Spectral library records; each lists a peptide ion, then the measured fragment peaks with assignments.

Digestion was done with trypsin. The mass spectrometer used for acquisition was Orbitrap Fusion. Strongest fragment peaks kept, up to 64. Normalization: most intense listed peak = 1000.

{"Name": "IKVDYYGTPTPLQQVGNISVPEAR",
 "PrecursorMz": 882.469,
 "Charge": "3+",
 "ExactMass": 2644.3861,
 "moz": [942.50,472.25,658.35,1041.57,173.43,1138.57,940.48,1169.63,885.48,771.43,246.16,571.32,754.41,339.20,853.46,1348.71,467.26,782.41,802.92,793.91,925.47,1120.57,1152.60,1476.78,1297.68,619.34,640.34,737.39,938.49,827.40,747.40,994.52,830.42,922.48,829.43,665.36,855.93,739.40,566.33,211.14,242.18,1024.54,839.43,852.95,929.48,1604.81,175.12,937.98,924.47,669.33,738.89,1031.56,257.13,1048.58,729.88,623.32,850.47,632.33,183.15,478.26,228.13,1350.70,199.11,855.68],
 "rel_int": [1000,582,566,304,250,223,208,186,171,140,118,111,102,100,94,92,91,88,88,87,72,69,69,66,62,62,61,57,57,56,53,50,49,47,47,46,43,41,41,40,40,39,39,38,38,37,37,36,34,34,33,33,33,32,32,31,31,31,30,30,30,30,30,29],
 "label": ["y9","y4","y6","y10","","b10","b8","y11","y8","y7","y2","y5","y14²⁺","PLQ internal","y16²⁺","b12","PLQQ internal","b6","b14²⁺","b14-H2O²⁺","y9-NH3","b10-H2O","y11-NH3","b13","y12","b5","y6-H2O","","b17²⁺ 13C","","","b18²⁺","","","","PTPLQQ internal","","b13²⁺ 13C","PLQQV internal","PL internal","b2","y10-NH3","b7","","b17-NH3²⁺","b14","y1","b17²⁺","","","b13²⁺","","QQ internal","","b13-H2O²⁺","","","","PL-CO internal","","QV internal","","TP internal",""]}
Confidence: very high, 99%

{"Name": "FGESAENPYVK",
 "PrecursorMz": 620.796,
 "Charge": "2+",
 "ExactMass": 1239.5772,
 "moz": [692.30,120.08,869.35,129.10,907.45,136.08,147.11,506.30,205.10,1093.52,300.16,749.38,187.07,175.12,820.42,860.44,285.13,735.37,173.43,171.11,334.14,568.27,898.43,258.11,589.30,955.55,718.28,940.38,737.37,267.11,1126.43,1036.49,201.12,187.11,215.14,745.43,130.09,759.36,584.96,1004.49,159.08,824.41,712.34,635.28,603.35,143.12,531.28,201.09,187.14,821.43,341.18,973.53,606.33,567.77,371.20,858.43,790.36,328.22,567.26,777.43,173.09,750.38,343.20,185.17],
 "rel_int": [1000,651,628,562,497,439,406,405,357,331,300,298,287,278,277,233,230,225,224,221,201,189,188,188,181,180,174,164,153,151,149,148,141,138,135,134,133,132,131,131,130,125,124,119,114,113,112,111,111,110,108,107,99,99,98,97,96,96,95,95,95,94,89,86],
 "label": ["","imm(F)","","y1-H2O","y8","imm(Y)","y1","y4","b2","y10","","y6","","","y7","","","","","","b3","","","","","","","","","","","y9","","","","","y1-NH3","","","","","","","","","","","","","","","","","","","","","","","","","","",""]}
Confidence: very high, 99%

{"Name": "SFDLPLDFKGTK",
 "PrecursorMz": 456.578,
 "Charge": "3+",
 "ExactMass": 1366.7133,
 "moz": [453.26,207.11,905.51,201.12,120.08,695.37,808.45,183.15,235.11,350.13,129.10,173.45,444.25,509.80,326.17,580.34,229.12,567.31,233.16,162.09,211.14,136.08,555.31,305.18,484.27,554.81,290.68,263.10,399.22,187.14,147.11,533.29,433.27,887.51,759.40,677.36,790.46,676.38,789.46,680.35,288.20,320.16,445.25,777.41,416.30,419.24,404.73,173.46,175.12,439.10,157.13,854.41,204.13,660.36,547.34,448.19,144.08,261.16,601.33,558.32,183.11,541.31,662.36,761.40],
 "rel_int": [1000,968,403,382,277,256,197,131,126,118,110,108,93,90,90,82,69,68,63,63,57,54,53,51,44,43,40,38,38,37,36,34,34,32,30,28,28,27,27,27,26,25,25,25,25,25,24,24,23,23,22,21,21,21,21,21,20,20,19,19,18,18,18,18],
 "label": ["y8²⁺","a2","y8","DL-CO internal","imm(F)","y6","y7","LP-CO internal","b2","b3","y1-H2O","","y8-H2O²⁺","y9²⁺","DLP internal","y5","DL internal","y10²⁺","","","LP internal","","","y3","","","y5²⁺","FD internal","","","y1","","y4","","","y6-H2O","","","","","","","","","","","y7²⁺","","","","","","","","","","","","PLDFK internal","","","","",""]}
Confidence: very high, 99%